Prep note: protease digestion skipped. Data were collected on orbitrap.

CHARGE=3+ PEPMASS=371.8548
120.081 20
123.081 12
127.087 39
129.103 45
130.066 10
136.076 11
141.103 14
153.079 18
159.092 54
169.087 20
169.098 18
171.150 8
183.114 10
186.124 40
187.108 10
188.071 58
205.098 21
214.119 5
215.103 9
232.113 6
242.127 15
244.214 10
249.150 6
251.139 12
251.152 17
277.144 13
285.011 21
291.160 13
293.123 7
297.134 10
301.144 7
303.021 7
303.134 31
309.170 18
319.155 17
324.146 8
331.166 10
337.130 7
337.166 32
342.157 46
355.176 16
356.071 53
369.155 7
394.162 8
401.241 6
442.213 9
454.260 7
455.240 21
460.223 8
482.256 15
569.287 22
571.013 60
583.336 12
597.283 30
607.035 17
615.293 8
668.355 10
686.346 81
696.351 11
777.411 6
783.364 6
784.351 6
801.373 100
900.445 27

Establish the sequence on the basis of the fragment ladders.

Precursor (3+) at m/z 371.8548: neutral mass 1112.543 Da.

The y series is read from the C-terminus and starts from water plus a proton (19.018):
y1 205.098: +186.080 = W
y2 342.157: +137.059 = H
y3 455.240: +113.083 = L/I
y4 583.336: +128.096 = K
y5 686.346: +103.010 = C
y6 801.373: +115.027 = D
y7 900.445: +99.072 = V
Mass difference, last y ion to MH+: 213.10 = a gap, perhaps G + R, or N + V

Reading, N- to C-terminus: [gap 213.10]VDCKLHW (unresolved stretches are given as masses). L = Leu or Ile.

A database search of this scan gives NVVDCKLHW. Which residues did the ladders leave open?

NV weighs 213.111, for the gap of 213.10.
The whole peptide comes to 1112.544 Da, against 1112.543 measured.

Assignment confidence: very strong, 99%
Peak identities:
y_1	205.10
y_2	342.16
y_3	455.24
y_4	583.34
y_5	686.35
y_6	801.37
y_7	900.45
b_2	214.12
y_2-H2O	324.15
y_6-H2O	783.36
y_6-NH3	784.35
y_7-NH3++	442.21
a_2	186.12
int DCKL	460.22
int CKLH	482.26
W immonium	159.09